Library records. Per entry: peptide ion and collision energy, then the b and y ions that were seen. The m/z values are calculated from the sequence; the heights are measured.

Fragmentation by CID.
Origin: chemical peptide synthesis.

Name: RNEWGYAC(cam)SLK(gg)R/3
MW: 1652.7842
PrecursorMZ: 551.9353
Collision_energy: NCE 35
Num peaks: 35
175.119 10 y1
200.601 3 b3++
265.674 2 y3++
271.151 3 b2
293.640 1 b4++
309.190 9 y4++
322.151 4 b5++
389.205 64 y5++
400.194 9 b3
403.683 22 b6++
417.257 49 y2
424.724 54 y6++
439.201 50 b7++
506.256 17 y7++
519.217 18 b8++
530.341 42 y3
534.766 19 y8++
562.733 4 b9++
586.273 16 b4
617.373 100 y4
619.275 8 b10++
627.806 6 y9++
643.295 69 b5
692.327 1 y10++
740.344 23 b11++
749.349 2 y11++
777.404 85 y5
806.358 71 b6
848.441 33 y6
877.395 48 b7
1011.504 1 y7
1037.426 7 b8
1068.526 1 y8
1124.458 3 b9
1237.542 2 b10

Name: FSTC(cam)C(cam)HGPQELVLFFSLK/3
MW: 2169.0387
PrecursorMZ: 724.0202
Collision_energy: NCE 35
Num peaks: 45
235.108 4 b2
247.652 2 y4++
260.197 4 y2
336.155 2 b3
347.229 9 y3
377.729 3 y6++
397.141 2 b6++
425.652 2 b7++
427.263 4 y7++
474.179 4 b8++
483.805 2 y8++
494.297 18 y4
496.186 7 b4
538.208 11 b9++
548.326 4 y9++
602.729 34 b10++
612.355 8 y10++
641.366 84 y5
656.217 8 b5
659.271 86 b11++
660.882 27 y11++
689.392 16 y12++
708.805 72 b12++
754.450 100 y6
757.922 10 y13++
765.347 23 b13++
793.276 11 b6
837.937 10 y14++
838.882 20 b14++
850.297 8 b7
853.518 75 y7
912.416 10 b15++
917.953 11 y15++
947.350 12 b8
955.932 34 b16++
966.602 22 y8
968.476 88 y16++
1011.992 17 y17++
1012.474 30 b17++
1075.408 3 b9
1095.645 13 y9
1204.451 6 b10
1223.703 2 y10
1317.535 3 b11
1320.756 2 y11

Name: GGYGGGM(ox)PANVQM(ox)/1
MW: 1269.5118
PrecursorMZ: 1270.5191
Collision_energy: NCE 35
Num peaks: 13
507.223 2 y4
578.260 2 y5
596.213 5 b7
675.313 100 y6
764.303 21 b9
822.348 5 y7
878.346 19 b10
879.370 6 y8
936.391 5 y9
977.415 74 b11
993.413 25 y10
1105.473 59 b12
1156.476 15 y11

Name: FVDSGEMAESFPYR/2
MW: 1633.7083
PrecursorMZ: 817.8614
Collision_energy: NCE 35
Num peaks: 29
247.144 4 b2
338.182 2 y2
362.171 7 b3
435.235 100 y3
449.203 4 b4
500.731 1 y8++
506.225 3 b5
565.253 1 y9++
582.303 66 y4
635.267 17 b6
637.280 2 y11++
669.336 66 y5
694.793 8 y12++
744.327 5 y13++
766.308 22 b7
798.378 56 y6
837.345 15 b8
869.415 60 y7
966.387 31 b9
1000.456 52 y8
1053.419 37 b10
1129.498 17 y9
1186.520 21 y10
1200.488 41 b11
1273.552 20 y11
1297.541 2 b12
1388.579 36 y12
1460.604 4 b13
1487.647 1 y13

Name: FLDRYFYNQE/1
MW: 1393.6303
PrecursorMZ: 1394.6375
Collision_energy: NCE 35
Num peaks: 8
532.288 4 b4
695.351 2 b5
842.420 4 b6
1005.483 4 b7
1019.458 100 y7
1119.526 10 b8
1134.485 5 y8
1247.569 18 y9

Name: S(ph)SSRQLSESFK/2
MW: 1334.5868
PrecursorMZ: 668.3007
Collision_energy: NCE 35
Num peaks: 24
255.038 1 b2
294.181 5 y2
313.618 2 b5++
342.070 1 b3
355.690 2 y6++
370.160 2 b6++
381.213 25 y3
413.676 1 b7++
478.198 2 b8++
498.171 17 b4
510.256 7 y4
521.714 5 b9++
541.285 29 y9++
584.801 100 y10++
595.248 16 b10++
597.288 17 y5
626.229 4 b5
710.372 7 y6
739.313 7 b6
826.345 4 b7
838.430 8 y7
955.388 15 b8
1042.420 2 b9
1189.489 8 b10

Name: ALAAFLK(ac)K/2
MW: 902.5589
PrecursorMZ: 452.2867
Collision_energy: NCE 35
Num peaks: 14
147.113 5 y1
185.128 9 b2
256.166 100 b3
317.218 3 y2
327.203 5 b4
360.226 5 y6++
416.768 2 y7++
430.302 17 y3
474.271 4 b5
577.371 11 y4
587.355 2 b6
648.408 10 y5
719.445 26 y6
757.461 10 b7

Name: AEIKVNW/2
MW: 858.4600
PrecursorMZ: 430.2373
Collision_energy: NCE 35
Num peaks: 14
201.087 47 b2
205.097 24 y1
314.171 10 b3
319.140 5 y2
328.192 4 b6++
330.197 2 y5++
394.719 6 y6++
418.208 38 y3
442.266 2 b4
541.334 6 b5
546.303 20 y4
655.377 27 b6
659.388 100 y5
788.430 1 y6

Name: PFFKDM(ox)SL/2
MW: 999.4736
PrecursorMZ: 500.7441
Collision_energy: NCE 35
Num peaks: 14
219.134 3 y2
245.128 33 b2
366.169 7 y3
392.197 11 b3
435.197 17 b7++
452.218 2 y7++
481.196 3 y4
520.292 3 b4
609.291 11 y5
635.319 7 b5
756.360 100 y6
782.354 5 b6
869.386 3 b7
903.428 19 y7

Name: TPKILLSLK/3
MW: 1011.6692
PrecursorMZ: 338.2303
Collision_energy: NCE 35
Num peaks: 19
130.602 7 y2++
147.113 12 y1
174.118 7 y3++
199.108 6 b2
230.660 29 y4++
260.197 11 y2
277.189 43 b5++
287.202 10 y5++
327.203 6 b3
347.229 100 y3
377.247 6 b7++
407.792 10 y7++
433.789 3 b8++
440.287 15 b4
456.318 54 y8++
460.313 67 y4
553.371 49 b5
573.397 3 y5
666.455 4 b6

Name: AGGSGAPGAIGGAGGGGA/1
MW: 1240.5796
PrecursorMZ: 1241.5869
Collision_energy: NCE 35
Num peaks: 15
503.221 4 y8
616.305 3 y9
739.373 10 b10
796.395 3 b11
841.416 100 y12
853.416 2 b12
912.453 6 y13
924.453 6 b13
969.475 8 y14
981.475 5 b14
1038.496 7 b15
1056.507 4 y15
1095.518 8 b16
1113.528 10 y16
1152.539 3 b17

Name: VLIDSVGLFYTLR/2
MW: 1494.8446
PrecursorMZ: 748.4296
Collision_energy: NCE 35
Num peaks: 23
288.203 3 y2
326.244 3 b3
389.251 13 y3
441.271 6 b4
528.303 6 b5
552.314 36 y4
585.811 4 y10++
627.371 23 b6
642.353 14 y11++
684.393 11 b7
698.895 5 y12++
699.382 46 y5
797.477 15 b8
812.466 19 y6
869.488 100 y7
944.545 14 b9
968.556 15 y8
1055.588 15 y9
1107.609 9 b10
1170.615 22 y10
1208.656 4 b11
1283.699 15 y11
1321.740 2 b12

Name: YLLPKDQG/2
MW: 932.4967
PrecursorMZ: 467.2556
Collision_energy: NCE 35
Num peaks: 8
277.155 69 b2
329.182 9 y6++
390.239 46 b3
429.740 8 b7++
447.220 1 y4
544.273 100 y5
657.357 73 y6
770.441 2 y7

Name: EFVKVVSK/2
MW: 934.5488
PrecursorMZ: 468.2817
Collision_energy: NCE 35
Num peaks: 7
234.145 25 y2
277.118 25 b2
333.213 50 y3
403.760 50 y7++
432.282 50 y4
560.377 50 y5
659.445 100 y6